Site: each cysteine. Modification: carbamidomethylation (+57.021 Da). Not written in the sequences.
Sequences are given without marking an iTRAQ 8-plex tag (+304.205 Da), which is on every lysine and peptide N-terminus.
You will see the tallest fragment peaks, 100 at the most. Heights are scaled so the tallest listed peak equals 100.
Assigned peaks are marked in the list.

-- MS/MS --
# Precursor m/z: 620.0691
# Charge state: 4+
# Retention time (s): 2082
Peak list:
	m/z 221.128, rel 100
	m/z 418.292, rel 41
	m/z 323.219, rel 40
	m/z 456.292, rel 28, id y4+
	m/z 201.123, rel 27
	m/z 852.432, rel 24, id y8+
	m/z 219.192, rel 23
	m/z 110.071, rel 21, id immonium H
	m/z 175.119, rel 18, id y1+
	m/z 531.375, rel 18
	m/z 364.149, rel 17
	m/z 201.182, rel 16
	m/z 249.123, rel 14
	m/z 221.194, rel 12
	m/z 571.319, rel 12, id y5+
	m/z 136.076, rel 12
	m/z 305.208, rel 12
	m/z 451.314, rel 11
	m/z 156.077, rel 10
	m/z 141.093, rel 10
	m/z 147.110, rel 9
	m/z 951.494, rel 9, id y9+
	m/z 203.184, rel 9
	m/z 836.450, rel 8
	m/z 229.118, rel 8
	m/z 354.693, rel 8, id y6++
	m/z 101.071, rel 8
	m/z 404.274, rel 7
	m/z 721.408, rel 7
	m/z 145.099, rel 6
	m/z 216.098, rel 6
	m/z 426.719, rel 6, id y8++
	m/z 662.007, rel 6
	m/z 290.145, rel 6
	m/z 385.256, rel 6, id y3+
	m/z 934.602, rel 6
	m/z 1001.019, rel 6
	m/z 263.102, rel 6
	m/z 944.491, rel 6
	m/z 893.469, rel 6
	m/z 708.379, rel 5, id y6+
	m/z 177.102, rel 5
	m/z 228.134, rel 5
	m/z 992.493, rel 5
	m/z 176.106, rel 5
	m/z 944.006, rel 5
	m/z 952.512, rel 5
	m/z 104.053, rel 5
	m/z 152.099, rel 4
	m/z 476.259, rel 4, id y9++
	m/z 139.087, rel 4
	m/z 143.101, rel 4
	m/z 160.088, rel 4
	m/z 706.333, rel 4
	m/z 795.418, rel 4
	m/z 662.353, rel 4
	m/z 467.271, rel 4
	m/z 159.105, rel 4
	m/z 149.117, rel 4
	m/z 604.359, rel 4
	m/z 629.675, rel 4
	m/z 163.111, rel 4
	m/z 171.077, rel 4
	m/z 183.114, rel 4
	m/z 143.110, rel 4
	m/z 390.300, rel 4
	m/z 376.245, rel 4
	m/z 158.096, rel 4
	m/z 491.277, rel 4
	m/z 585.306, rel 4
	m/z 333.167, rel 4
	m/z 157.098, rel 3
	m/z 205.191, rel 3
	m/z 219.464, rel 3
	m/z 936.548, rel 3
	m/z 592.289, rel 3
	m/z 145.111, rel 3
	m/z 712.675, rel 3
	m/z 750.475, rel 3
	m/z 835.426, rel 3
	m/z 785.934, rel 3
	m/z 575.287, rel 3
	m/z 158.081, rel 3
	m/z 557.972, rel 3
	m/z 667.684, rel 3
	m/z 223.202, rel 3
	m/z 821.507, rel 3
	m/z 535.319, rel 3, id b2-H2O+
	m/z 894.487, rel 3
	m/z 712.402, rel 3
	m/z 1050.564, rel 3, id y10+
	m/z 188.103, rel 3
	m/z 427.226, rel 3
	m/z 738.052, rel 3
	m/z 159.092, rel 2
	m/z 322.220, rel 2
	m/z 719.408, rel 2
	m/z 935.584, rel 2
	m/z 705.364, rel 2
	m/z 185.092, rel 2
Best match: TFDLNTNTESVVGSHDAPIR
Confidence: probable
Formula: C99[13C]7H169N30[15N]O37
Monoisotopic mass: 2476.2501 Da
Intensity explained: 18%
Cleavages seen: 8 of 19
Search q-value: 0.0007
Source protein: Mitotic checkpoint protein BUB3 (C7M84_018399, A0A3R7SJK4)
Location: 82-101
Species: Penaeus vannamei

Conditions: Taxon: Penaeus vannamei. Experimental condition: material: hepatopancreas; treatment: white spot syndrome virus infection; time: 12 h post infection. Enzymatic digestion was performed using trypsin. The data come from Q Exactive HF.